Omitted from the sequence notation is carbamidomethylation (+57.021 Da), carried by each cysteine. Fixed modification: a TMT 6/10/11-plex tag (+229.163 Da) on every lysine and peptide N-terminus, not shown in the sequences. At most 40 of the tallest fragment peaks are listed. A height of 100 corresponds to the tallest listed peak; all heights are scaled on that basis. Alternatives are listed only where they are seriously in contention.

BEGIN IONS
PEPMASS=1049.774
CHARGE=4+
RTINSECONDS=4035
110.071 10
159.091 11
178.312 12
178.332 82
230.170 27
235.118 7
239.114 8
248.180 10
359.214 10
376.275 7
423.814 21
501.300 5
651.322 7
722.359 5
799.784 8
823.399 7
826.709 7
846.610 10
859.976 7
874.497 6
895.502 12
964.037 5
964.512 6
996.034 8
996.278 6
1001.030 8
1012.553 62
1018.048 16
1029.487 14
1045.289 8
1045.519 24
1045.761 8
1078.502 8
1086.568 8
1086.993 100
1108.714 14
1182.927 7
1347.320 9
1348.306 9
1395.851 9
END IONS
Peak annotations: 376.275 (y1 +K), 846.610 (y3 +KL), 423.814 (y3++), 1108.714 (y5 +FD), 1395.851 (y8 +STV), 859.976 (y10++ +CY), 895.502 (y11++ +A), 964.037 (y12++ +H), 1012.553 (y13++ +P), 359.214 (b1 +E), 651.322 (b3 +YE), 722.359 (b4 +A), 823.399 (b5 +T), 1029.487 (b13++), 1086.993 (b14++ +D), 826.709 (b17+++ +PHA), 1078.502 (b14-NH3++), 1045.289 (precursor-H2O++++), 1045.519 (precursor-NH3++++), 235.118 (internal PH), 110.071 (imm(H)), 230.170 (cleaved tag), 1045.761 (precursor-NH3++++ isotope)
Interpretation: EYEATLEECCAKDDPHACYSTVFDKLK (very high, 99%)
Calculated mass: 4195.0723 Da | Bond coverage: 13 of 26 | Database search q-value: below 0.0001 | Protein's organism: Bos taurus | Measured neutral mass: 4195.067 Da

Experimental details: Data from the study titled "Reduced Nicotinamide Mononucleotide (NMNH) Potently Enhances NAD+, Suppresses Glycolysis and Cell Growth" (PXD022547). The sample originates from Homo sapiens. Recorded for this sample: material: cultured cells. Digestion: trypsin. MS instrument: Orbitrap Fusion Lumos | fragmentation: HCD.